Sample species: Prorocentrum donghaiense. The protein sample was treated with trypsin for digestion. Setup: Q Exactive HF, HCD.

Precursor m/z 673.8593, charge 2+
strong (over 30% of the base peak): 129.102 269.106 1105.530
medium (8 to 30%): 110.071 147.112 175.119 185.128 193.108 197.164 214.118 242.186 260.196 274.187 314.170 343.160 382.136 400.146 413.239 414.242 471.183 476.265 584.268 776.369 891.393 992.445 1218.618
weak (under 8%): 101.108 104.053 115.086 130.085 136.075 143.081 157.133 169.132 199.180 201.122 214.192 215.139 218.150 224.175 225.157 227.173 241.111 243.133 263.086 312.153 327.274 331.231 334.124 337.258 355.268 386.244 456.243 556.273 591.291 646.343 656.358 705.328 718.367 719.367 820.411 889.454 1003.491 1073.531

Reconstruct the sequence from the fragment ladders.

The precursor at m/z 673.8593, charge 2+, has a neutral mass of 1345.704 Da.

y series, read from the C-terminus, beginning at water plus a proton (19.018):
y1 175.119: +156.101 = R
y2 274.187: +99.068 = V
y4 476.265: +202.078 = tentatively A + M, or C + V, or D + S, or T + T, order unknown
y5 591.291: +115.026 = D
y6 705.328: +114.037 = N
y7 776.369: +71.041 = A
y8 891.393: +115.024 = D
y9 992.445: +101.052 = T
y10 1105.530: +113.085 = L/I
y11 1218.618: +113.088 = L/I
Difference between MH+ and the last y ion: 128.09 = K

Take a proton (1.007) as the start and read the b series from the N-terminus:
b2 242.186: +241.179 = tentatively K + L/I, order unknown
b3 355.268: +113.082 = L/I
b(n) 1073.531: +718.263 = a gap, not read here
Whole peptide (MH+, less water) minus the last b ion: 255.17 = tentatively R + V, order unknown

Partial sequence: KLLTDAND(202.078 Da)VR. Leu and Ile weigh the same, so both are written L.

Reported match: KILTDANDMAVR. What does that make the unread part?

MA weighs 202.078, for the gap of 202.078.
Calculated mass 1345.702 Da; observed 1345.704 Da.

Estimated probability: 99%
Interpreted peaks: 175.119 y1, 274.187 y2, 476.265 y4, 591.291 y5, 705.328 y6, 776.369 y7, 891.393 y8, 992.445 y9, 1105.530 y10, 1218.618 y11, 242.186 b2, 355.268 b3, 1073.531 b10, 224.175 b2-H2O, 225.157 b2-NH3, 337.258 b3-H2O, 101.108 a1, 214.192 a2, 327.274 a3, 104.053 immonium M